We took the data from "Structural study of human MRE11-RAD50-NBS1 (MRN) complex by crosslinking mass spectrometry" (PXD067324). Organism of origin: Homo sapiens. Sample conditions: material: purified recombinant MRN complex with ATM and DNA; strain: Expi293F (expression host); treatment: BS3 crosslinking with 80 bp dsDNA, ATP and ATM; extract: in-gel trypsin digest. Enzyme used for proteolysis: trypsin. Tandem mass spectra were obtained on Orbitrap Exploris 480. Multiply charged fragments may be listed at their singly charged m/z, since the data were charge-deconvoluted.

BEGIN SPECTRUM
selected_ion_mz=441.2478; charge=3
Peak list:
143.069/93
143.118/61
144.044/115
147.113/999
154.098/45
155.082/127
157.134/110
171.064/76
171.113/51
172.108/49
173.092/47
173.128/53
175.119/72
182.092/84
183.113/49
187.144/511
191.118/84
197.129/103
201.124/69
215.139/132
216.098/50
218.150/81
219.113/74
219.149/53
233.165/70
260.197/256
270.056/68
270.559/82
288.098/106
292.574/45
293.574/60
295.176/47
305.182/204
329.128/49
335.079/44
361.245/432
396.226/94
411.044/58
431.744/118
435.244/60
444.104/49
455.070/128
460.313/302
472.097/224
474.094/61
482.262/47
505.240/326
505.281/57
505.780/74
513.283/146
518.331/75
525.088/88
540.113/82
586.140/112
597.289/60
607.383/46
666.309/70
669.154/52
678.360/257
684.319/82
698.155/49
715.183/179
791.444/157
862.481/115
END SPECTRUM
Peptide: QALFALC[Carbamidomethyl]K[Carbamidomethyl]SVK (0.70); else something else (0.30)
Observed mass: 1320.722 Da
Identified fragments:
- y1, 147.113
- y4, 518.331
- y5, 678.360
- y6, 791.444
- y6²⁺, 396.226
- y7, 862.481
- y7²⁺, 431.744
- y8²⁺, 505.281
- b2-H2O, 182.092
- b3-H2O, 295.176
- b5-H2O, 513.283
- a2, 172.108
- precursor-H2O³⁺, 435.244